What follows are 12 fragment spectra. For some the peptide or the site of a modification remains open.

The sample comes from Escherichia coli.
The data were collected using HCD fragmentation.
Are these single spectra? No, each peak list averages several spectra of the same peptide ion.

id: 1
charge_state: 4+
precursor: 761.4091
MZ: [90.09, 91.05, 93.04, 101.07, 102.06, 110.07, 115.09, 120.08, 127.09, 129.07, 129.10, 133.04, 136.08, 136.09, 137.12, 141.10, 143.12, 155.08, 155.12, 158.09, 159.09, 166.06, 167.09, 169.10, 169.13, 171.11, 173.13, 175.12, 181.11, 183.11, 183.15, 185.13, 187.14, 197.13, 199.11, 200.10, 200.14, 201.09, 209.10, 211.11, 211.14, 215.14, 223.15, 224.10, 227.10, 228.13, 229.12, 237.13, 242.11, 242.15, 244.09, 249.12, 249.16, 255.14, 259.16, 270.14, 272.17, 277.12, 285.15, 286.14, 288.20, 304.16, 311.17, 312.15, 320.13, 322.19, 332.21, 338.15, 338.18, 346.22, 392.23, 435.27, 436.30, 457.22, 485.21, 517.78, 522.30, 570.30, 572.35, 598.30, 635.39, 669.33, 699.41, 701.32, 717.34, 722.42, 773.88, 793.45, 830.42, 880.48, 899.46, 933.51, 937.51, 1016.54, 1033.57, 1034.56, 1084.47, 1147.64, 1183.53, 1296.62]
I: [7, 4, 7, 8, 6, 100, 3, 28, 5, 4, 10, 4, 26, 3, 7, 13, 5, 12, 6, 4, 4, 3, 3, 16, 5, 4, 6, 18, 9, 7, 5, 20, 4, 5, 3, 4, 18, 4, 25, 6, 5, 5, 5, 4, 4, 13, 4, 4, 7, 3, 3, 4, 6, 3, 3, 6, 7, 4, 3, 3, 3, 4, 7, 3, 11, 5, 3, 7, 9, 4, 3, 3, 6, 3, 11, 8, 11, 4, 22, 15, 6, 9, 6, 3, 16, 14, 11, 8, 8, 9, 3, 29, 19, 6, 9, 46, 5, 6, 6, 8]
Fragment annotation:
imm H: 110.07
y10: 1034.56
imm F: 120.08
b2: 209.10
y1: 185.13
y9: 937.51
b13++: 717.34
b5: 598.30
y6: 722.42
int. PG: 155.08
b3-H2O: 320.13
y4: 522.30
b4: 485.21
b14++: 773.88
a2: 181.11
y8: 880.48
int. SLH: 338.18
b6: 669.33
b15++: 830.42
imm Q: 101.07
y7: 793.45
y10++: 517.78
b12: 1296.62
int. PGS: 242.11
b3: 338.15
imm E: 102.06
y5: 635.39
b11: 1183.53
y11: 1147.64
int. PG-CO: 127.09
int. LP-CO: 183.15
b10: 1084.47
y2: 322.19
int. LP: 211.14
int. PGS-H2O: 224.10
a5: 570.30
int. AE: 201.09
int. HV: 237.13
int. EF-CO: 249.12
int. AQ: 200.10
int. EF: 277.12
y3: 435.27
int. QD: 244.09
a4: 457.22
Suggested sequence: HAEFLAQDDGVIHLLHVLPGSASLSLHR[Label:13C(6)15N(4)]
Est. probability: 99%
Species: Escherichia coli

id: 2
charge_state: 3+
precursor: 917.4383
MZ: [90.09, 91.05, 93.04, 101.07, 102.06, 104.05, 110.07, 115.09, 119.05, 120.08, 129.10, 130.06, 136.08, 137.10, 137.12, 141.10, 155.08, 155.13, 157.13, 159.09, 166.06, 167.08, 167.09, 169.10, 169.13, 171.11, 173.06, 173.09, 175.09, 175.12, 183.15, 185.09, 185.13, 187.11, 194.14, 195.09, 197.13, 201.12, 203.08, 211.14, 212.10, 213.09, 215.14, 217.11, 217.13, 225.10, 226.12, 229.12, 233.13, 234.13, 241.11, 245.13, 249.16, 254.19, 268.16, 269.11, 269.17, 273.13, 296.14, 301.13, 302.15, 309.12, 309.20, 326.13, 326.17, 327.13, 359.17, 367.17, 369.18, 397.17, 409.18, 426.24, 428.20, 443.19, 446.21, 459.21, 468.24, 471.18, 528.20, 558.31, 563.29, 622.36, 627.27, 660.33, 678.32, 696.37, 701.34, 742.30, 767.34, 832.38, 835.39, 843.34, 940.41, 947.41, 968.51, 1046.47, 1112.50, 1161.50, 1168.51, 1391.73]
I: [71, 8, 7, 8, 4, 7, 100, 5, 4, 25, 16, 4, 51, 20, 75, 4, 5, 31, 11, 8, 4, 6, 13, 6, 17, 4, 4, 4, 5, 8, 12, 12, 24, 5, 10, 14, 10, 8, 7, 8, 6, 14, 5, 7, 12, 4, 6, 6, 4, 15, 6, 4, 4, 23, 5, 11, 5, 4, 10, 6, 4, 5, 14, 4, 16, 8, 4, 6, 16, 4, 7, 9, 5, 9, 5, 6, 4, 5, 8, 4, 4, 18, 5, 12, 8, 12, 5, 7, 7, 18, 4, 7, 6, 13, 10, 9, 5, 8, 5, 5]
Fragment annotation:
imm H: 110.07
y1-H2O: 137.12
imm Y: 136.08
y1: 155.13
y2: 254.19
y6: 622.36
int. PVGD: 369.18
int. PID: 326.17
int. HGT: 296.14
y10: 968.51
y4: 426.24
a4: 443.19
b5: 528.20
imm M: 104.05
int. HGVD: 409.18
b7: 742.30
b8: 843.34
b2: 203.08
a2: 175.09
b11: 1168.51
b6: 627.27
b4: 471.18
int. MHG: 326.13
int. AMHG: 397.17
int. PVGDV: 468.24
Suggested sequence: MAMHGVDTPIDYLNSHGTSTPVGDVK[Label:13C(6)15N(2)]
Est. probability: 99%
Species: Escherichia coli

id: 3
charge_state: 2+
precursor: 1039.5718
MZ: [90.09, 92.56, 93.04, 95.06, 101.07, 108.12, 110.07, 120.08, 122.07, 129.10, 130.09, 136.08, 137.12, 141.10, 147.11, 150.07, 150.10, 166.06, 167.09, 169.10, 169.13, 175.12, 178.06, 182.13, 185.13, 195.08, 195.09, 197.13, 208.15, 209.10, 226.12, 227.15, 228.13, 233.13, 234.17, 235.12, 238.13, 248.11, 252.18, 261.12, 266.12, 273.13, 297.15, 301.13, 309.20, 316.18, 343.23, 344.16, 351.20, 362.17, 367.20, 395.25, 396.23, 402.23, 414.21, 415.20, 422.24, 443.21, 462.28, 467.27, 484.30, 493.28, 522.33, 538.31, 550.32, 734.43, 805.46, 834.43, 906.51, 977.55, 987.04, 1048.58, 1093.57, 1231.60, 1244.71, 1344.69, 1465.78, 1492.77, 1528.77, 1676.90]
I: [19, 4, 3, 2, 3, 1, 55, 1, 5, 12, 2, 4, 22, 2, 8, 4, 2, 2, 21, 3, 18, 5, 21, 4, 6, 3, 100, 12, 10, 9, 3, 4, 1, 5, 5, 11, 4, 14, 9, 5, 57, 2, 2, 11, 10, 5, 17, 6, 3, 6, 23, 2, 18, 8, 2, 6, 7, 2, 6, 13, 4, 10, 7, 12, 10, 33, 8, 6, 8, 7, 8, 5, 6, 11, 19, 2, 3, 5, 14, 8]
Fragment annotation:
b2: 195.09
b3: 266.12
imm H: 110.07
y8: 734.43
y1-H2O: 137.12
a2: 167.09
y14: 1244.71
y4: 396.23
int. PV-CO: 169.13
b3-H2O: 248.11
y5: 467.27
y6: 538.31
int. PV: 197.13
int. AK[Label:13C(6)15N(2)]: 208.15
y3: 309.20
y2: 252.18
int. HA: 209.10
y9: 805.46
y18: 1676.90
y10: 906.51
b4: 402.23
y11: 977.55
b8: 834.43
int. PYT-H2O: 344.16
int. PYT: 362.17
y2-H2O: 234.17
int. PY-CO: 233.13
int. PY: 261.12
y12: 1048.58
imm Y: 136.08
a3: 238.13
int. AP: 169.10
int. AP-CO: 141.10
Suggested sequence: GHAK[Label:13C(6)15N(2)]PYTAPVAATAPVAASGPK[Label:13C(6)15N(2)]
Est. probability: 99%
Species: Escherichia coli

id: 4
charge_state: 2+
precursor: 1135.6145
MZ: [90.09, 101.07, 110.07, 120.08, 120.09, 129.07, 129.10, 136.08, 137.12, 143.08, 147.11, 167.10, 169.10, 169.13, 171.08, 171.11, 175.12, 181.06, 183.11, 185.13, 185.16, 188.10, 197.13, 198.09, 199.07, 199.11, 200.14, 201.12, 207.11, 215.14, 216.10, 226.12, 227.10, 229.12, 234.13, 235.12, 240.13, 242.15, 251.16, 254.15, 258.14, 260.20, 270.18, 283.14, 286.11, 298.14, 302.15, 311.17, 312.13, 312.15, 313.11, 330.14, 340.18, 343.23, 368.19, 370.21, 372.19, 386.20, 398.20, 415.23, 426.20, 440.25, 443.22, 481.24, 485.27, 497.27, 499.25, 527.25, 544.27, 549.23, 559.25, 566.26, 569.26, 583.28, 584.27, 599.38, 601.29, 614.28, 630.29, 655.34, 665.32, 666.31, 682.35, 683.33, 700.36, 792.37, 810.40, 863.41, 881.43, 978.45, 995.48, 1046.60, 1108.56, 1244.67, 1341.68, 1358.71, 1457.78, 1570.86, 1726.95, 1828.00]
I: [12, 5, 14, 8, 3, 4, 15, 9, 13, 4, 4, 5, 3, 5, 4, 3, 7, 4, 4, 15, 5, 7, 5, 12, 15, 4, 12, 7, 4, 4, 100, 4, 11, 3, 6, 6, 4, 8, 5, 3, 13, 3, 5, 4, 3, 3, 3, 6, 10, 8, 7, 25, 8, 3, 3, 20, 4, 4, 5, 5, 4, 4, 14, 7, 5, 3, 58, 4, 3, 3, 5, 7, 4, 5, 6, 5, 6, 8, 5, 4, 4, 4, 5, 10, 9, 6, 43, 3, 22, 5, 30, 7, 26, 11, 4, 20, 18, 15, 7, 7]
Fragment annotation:
b2: 216.10
y4: 499.25
y7: 810.40
y9: 995.48
y10: 1108.56
b3: 330.14
y8: 881.43
y12: 1358.71
y3: 370.21
y13: 1457.78
y1: 185.13
y14: 1570.86
b2-NH3: 199.07
b4: 443.22
int. TGV: 258.14
b2-H2O: 198.09
y11: 1244.67
b3-H2O: 312.13
b7-NH3: 683.33
b7: 700.36
y5: 614.28
y2: 242.15
int. PVD: 312.15
y16: 1726.95
a2: 188.10
y17: 1828.00
y4-H2O: 481.24
b3-NH3: 313.11
b6: 601.29
b6-NH3: 584.27
y9-NH3: 978.45
b6-H2O: 583.28
int. NK[Label:13C(6)15N(2)]: 251.16
a4: 415.23
int. PV: 197.13
imm Q: 101.07
int. PV-CO: 169.13
int. GVI: 270.18
b7-H2O: 682.35
y12-NH3: 1341.68
int. IT: 215.14
b4-NH3: 426.20
int. NAP: 283.14
int. TGV-H2O: 240.13
b5-NH3: 527.25
int. PVDEQ: 569.26
int. NITG: 386.20
a3: 302.15
b5: 544.27
int. AP: 169.10
Suggested sequence: NTNITGVIVNK[Label:13C(6)15N(2)]LNAPVDEQGR[Label:13C(6)15N(4)]
Est. probability: 99%
Species: Escherichia coli

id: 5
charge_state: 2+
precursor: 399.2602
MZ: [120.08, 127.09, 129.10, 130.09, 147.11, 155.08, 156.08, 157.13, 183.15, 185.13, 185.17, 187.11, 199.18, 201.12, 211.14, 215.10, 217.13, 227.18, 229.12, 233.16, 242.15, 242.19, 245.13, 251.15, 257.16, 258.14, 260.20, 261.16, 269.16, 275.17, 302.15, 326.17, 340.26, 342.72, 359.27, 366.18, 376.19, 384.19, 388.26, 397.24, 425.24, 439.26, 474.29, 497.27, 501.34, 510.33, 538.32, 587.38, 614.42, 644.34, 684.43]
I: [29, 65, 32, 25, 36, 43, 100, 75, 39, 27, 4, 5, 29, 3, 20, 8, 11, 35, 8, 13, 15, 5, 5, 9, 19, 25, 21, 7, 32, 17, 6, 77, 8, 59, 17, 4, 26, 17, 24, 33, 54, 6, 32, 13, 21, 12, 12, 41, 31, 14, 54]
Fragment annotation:
int. PLD: 326.17
y6++: 342.72
int. PLDV: 425.24
y6: 684.43
y5: 587.38
a2: 183.15
y1: 147.11
y1-H2O: 129.10
y4: 474.29
y1-NH3: 130.09
y2: 260.20
b2: 211.14
y3: 359.27
a5: 510.33
b5: 538.32
b4: 439.26
y2-H2O: 242.19
Suggested sequence: IPLDVLK
Est. probability: 85%
Not ruled out: LPIDVLK - 10%

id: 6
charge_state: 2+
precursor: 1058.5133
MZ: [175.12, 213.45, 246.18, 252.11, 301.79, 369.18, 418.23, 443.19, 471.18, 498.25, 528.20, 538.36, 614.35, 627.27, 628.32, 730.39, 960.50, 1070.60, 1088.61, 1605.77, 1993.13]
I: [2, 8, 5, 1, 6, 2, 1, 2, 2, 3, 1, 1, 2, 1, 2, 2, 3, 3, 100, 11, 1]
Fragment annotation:
y2: 246.18
y10: 960.50
y6: 614.35
y4: 418.23
Suggested sequence: DTPIDYLNSHGTSTPVGDVK
Est. probability: 60%

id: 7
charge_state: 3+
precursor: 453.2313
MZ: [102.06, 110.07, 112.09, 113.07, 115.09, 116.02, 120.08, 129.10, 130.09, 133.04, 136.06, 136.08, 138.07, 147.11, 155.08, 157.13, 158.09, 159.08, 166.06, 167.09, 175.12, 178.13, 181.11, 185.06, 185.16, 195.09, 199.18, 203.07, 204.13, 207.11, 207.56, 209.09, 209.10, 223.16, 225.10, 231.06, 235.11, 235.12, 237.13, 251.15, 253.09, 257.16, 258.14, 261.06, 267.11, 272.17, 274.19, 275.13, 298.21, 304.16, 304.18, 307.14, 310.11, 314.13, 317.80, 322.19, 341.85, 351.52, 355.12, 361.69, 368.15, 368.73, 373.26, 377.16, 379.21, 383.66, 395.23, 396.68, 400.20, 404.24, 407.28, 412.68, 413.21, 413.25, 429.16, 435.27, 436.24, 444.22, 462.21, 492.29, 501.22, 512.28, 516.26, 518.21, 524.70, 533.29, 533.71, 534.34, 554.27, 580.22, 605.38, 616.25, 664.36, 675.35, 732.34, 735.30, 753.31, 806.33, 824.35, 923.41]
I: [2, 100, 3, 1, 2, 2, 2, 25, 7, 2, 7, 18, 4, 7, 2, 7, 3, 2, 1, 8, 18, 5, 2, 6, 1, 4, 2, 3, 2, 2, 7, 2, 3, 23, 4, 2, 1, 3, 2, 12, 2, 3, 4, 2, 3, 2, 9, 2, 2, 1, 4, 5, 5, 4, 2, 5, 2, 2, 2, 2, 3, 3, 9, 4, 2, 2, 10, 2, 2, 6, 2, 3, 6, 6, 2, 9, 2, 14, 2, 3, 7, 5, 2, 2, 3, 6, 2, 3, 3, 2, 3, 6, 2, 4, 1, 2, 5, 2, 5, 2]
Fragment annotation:
imm H: 110.07
y1-H2O: 129.10
a2: 223.16
b2: 251.15
b4: 435.27
y1-NH3: 130.09
y3: 501.22
y1: 147.11
y4: 616.25
y6: 824.35
b3: 322.19
y2: 307.14
int. DH[Carbamidomethyl]: 310.11
y5: 753.31
y5++: 377.16
int. HD-CO: 225.10
b3-H2O: 304.18
y9++: 554.27
int. AH: 209.10
b5: 534.34
y6++: 412.68
b6: 605.38
y5-H2O++: 368.15
y7: 923.41
imm C(cam): 133.04
int. HD: 253.09
y7++: 462.21
y6-H2O: 806.33
int. IAL: 298.21
y5-H2O: 735.30
int. AH-CO: 181.11
int. AHDH[Carbamidomethyl]: 518.21
int. H[Carbamidomethyl]C[Carbamidomethyl]: 355.12
a4: 407.28
Suggested sequence: HIALVAHDH[Carbamidomethyl]C[Carbamidomethyl]K
Est. probability: 98%
Species: Escherichia coli

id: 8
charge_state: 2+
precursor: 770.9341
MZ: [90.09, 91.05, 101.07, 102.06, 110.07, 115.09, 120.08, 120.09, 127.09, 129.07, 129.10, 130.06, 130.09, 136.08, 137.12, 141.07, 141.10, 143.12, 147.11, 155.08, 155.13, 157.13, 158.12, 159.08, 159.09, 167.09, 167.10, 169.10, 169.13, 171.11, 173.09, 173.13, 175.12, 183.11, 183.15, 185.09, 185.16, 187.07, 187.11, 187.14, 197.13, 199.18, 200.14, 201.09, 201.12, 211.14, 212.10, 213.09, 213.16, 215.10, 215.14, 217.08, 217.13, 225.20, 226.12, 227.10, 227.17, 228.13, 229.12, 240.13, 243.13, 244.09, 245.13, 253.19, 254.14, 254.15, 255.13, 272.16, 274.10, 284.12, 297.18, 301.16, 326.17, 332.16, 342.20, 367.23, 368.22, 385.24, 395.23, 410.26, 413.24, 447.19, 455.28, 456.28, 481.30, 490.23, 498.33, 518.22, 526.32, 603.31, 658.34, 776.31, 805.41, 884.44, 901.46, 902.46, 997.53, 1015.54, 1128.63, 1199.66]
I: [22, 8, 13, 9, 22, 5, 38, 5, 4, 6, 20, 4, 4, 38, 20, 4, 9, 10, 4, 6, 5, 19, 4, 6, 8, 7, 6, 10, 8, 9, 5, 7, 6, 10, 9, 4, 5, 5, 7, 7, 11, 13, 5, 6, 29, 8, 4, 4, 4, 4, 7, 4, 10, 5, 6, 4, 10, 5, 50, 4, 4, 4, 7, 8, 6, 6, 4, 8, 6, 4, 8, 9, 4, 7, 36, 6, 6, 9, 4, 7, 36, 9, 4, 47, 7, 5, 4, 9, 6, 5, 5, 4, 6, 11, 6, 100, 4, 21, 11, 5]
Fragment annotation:
y8: 902.46
b2: 229.12
y4: 456.28
imm F: 120.08
b3: 342.20
b4: 413.24
a2: 201.12
y9: 1015.54
int. LL-CO: 199.18
y8-H2O: 884.44
y10: 1128.63
int. PF-CO: 217.13
int. LL: 227.17
int. PFSD: 447.19
y3: 385.24
int. PFSDA: 518.22
int. LP-CO: 183.15
y2: 272.16
int. LP: 211.14
int. PF: 245.13
int. PFS: 332.16
y7: 805.41
int. SDA: 274.10
b5: 526.32
y2-H2O: 254.15
int. DA-CO: 159.08
y3-H2O: 367.23
y3-NH3: 368.22
y6: 658.34
int. DA: 187.07
y11: 1199.66
b4-H2O: 395.23
a5: 498.33
y2-NH3: 255.13
y9-H2O: 997.53
Suggested sequence: IDLALLPFSDALSR[Label:13C(6)15N(4)]
Est. probability: 99%
Species: Escherichia coli

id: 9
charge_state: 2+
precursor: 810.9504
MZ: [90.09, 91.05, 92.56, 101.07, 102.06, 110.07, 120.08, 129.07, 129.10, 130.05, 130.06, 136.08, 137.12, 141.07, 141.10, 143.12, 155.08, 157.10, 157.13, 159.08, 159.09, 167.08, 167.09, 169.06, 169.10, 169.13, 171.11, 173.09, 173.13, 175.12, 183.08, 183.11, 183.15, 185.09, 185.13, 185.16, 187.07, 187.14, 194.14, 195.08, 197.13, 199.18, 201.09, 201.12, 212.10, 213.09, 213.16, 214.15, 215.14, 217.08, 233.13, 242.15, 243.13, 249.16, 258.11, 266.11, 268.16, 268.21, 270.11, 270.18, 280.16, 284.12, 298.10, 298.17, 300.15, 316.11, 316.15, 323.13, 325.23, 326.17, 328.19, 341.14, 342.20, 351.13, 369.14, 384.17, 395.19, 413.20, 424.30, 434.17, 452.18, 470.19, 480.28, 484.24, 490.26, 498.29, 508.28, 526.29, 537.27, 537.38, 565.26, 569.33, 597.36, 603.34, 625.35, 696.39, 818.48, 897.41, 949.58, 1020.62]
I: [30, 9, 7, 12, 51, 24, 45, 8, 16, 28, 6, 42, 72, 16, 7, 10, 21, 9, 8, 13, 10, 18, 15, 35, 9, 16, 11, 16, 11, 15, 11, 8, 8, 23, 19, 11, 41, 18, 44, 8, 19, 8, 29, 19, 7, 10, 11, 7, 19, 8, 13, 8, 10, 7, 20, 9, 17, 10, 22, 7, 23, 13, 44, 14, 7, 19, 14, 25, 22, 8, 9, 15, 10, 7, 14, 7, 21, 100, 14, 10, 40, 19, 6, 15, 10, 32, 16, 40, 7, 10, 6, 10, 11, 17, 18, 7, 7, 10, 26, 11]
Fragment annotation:
a1: 102.06
b3-H2O: 298.10
b2: 187.07
b2-H2O: 169.06
y9: 949.58
y3: 325.23
b3: 316.11
b5-H2O: 470.19
y4: 424.30
b4-H2O: 369.14
a2: 159.08
y10: 1020.62
y2: 268.21
y5: 537.38
Suggested sequence: EGEATLAPSLDLVGK[Label:13C(6)15N(2)]I
Est. probability: 99%
Species: Escherichia coli

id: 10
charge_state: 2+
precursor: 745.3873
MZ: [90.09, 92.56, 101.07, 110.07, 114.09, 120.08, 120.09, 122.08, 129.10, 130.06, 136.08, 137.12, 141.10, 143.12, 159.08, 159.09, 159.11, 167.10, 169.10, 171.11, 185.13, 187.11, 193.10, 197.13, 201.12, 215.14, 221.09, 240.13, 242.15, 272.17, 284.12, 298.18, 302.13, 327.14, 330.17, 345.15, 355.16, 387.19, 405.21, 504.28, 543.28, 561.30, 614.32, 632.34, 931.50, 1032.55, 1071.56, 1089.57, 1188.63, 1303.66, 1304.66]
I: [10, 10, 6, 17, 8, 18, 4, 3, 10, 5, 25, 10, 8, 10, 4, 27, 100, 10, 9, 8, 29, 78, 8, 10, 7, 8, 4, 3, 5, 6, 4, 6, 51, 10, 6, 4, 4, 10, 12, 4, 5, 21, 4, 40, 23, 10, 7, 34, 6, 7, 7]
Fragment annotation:
a2: 159.11
b2: 187.11
b3: 302.13
y6: 632.34
y10: 1089.57
y1: 185.13
imm W: 159.09
imm Y: 136.08
y8: 931.50
y5: 561.30
y3: 405.21
y9: 1032.55
int. GTW-H2O: 327.14
b2-H2O: 169.10
int. GY-CO: 193.10
y12 iso1: 1304.66
y12: 1303.66
y10-H2O: 1071.56
y11: 1188.63
int. IAG: 242.15
int. GT: 159.08
y4: 504.28
b3-H2O: 284.12
int. GTW: 345.15
int. GY: 221.09
Suggested sequence: SVDVGTWIAGVGYR[Label:13C(6)15N(4)]
Est. probability: 99%
Species: Escherichia coli

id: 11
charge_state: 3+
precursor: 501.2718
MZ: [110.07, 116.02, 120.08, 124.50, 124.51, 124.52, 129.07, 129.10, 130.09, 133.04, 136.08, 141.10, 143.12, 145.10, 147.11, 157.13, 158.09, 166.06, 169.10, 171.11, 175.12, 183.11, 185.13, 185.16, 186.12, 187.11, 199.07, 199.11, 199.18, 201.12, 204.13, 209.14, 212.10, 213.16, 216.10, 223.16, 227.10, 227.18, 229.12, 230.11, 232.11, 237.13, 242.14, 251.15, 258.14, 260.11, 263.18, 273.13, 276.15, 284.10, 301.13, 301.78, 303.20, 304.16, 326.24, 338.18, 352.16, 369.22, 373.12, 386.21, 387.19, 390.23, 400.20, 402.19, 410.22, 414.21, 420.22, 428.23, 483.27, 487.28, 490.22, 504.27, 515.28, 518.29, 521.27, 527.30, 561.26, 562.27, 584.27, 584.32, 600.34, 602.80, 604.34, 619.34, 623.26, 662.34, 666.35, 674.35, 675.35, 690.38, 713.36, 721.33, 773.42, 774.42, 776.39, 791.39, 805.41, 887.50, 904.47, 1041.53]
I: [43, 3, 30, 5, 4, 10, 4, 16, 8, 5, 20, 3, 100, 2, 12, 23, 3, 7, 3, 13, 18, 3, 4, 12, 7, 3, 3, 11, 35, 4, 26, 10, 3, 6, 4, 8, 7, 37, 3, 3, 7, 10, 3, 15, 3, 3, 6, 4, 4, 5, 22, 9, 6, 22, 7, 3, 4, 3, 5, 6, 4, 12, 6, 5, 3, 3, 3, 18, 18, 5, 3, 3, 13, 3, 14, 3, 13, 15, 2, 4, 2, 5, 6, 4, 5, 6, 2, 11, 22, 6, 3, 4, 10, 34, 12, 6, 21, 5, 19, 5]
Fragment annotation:
a2: 143.12
imm H: 110.07
y2: 204.13
y8: 805.41
imm Y: 136.08
y9: 904.47
int. I[Methyl]YH: 428.23
y1-H2O: 129.10
y10++: 521.27
b2: 171.11
y1: 147.11
y4: 390.23
y1-NH3: 130.09
y2-H2O: 186.12
y7: 690.38
int. YHV: 400.20
y3: 303.20
y11++: 602.80
y10: 1041.53
y6: 619.34
int. VDAT: 387.19
int. HVD: 352.16
y5: 518.29
y2-NH3: 187.11
int. I[Methyl]YHV: 527.30
y12++: 666.35
Suggested sequence: GII[Methyl]YHVDATQSVGK
Est. probability: 99%
Species: Escherichia coli

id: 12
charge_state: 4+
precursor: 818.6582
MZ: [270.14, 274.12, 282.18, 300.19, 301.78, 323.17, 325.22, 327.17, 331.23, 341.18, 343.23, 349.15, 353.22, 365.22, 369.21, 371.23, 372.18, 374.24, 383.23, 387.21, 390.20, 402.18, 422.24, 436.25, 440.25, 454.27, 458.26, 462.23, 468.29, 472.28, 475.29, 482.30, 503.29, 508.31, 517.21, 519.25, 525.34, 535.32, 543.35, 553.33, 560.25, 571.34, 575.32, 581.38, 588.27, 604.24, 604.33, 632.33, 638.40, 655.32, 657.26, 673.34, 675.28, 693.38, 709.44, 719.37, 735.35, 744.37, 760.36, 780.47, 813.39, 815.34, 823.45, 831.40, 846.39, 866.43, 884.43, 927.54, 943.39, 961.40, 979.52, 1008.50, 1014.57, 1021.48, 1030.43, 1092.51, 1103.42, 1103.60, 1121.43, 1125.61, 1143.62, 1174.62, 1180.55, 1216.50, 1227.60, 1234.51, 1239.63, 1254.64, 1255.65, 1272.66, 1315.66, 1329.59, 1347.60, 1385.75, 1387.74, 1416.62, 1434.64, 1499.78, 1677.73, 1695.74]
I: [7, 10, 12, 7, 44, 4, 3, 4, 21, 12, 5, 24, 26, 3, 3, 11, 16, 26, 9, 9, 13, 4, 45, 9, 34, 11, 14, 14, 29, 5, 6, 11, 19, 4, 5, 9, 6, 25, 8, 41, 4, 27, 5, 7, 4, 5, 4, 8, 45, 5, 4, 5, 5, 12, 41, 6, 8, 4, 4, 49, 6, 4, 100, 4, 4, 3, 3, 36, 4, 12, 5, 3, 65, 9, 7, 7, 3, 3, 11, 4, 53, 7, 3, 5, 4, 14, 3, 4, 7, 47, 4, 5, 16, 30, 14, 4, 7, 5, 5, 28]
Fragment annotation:
y15++: 823.45
y10: 1014.57
y11: 1143.62
y8: 780.47
y12: 1272.66
y6: 638.40
y7: 709.44
y9: 927.54
y13: 1385.75
y4: 468.29
int. LFL: 374.24
y3: 331.23
int. LFLE: 503.29
int. LEE: 372.18
int. FLE: 390.20
y13++: 693.38
int. FLEE: 519.25
y5: 581.38
b13-CH4SO: 1434.64
y12-H2O: 1254.64
y11-H2O: 1125.61
Suggested sequence: M[Oxidation]NVPFQLADS[Phospho]ALDKLFLEESFAAGLHALK
Est. probability: 85%
Species: Escherichia coli